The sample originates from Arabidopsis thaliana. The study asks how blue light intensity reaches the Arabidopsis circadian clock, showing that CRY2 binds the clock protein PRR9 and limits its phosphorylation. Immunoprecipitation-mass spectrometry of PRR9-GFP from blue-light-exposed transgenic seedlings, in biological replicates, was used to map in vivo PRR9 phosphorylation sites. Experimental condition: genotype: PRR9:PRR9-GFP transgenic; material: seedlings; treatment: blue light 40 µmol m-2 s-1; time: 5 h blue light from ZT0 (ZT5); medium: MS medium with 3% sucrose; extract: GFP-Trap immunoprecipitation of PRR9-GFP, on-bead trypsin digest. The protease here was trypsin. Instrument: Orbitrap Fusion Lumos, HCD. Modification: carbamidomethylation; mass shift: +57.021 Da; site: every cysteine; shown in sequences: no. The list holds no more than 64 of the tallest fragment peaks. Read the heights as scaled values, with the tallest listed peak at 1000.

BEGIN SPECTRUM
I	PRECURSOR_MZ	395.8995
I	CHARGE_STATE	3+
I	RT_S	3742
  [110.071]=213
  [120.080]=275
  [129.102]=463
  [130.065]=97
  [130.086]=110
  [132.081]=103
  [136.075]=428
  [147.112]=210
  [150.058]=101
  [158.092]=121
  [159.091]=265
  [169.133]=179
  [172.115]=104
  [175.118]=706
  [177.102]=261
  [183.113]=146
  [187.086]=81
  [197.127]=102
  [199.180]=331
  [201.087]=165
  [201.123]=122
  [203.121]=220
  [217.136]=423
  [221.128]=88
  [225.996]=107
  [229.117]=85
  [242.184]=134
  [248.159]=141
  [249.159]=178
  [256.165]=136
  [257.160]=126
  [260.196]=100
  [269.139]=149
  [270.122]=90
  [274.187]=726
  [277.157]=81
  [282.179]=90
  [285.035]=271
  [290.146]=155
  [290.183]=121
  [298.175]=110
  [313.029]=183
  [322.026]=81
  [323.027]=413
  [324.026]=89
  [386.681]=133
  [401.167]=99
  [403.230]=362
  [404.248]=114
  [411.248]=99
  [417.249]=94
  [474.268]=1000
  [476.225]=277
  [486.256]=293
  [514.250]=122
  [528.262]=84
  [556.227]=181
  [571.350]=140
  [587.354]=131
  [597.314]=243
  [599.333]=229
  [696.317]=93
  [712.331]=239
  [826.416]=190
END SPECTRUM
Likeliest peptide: LKEDILAEVR - firm, 99%
Modifications: none
Error: +0.2 ppm
Explained intensity: 29%
Bonds covered: 7 of 9
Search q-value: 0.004
Peak annotations:
175.118: y1
274.187: y2
403.230: y3
474.268: y4
587.354: y5
242.184: b2
486.256: b4
599.333: b5
158.092: y1-NH3
257.160: y2-NH3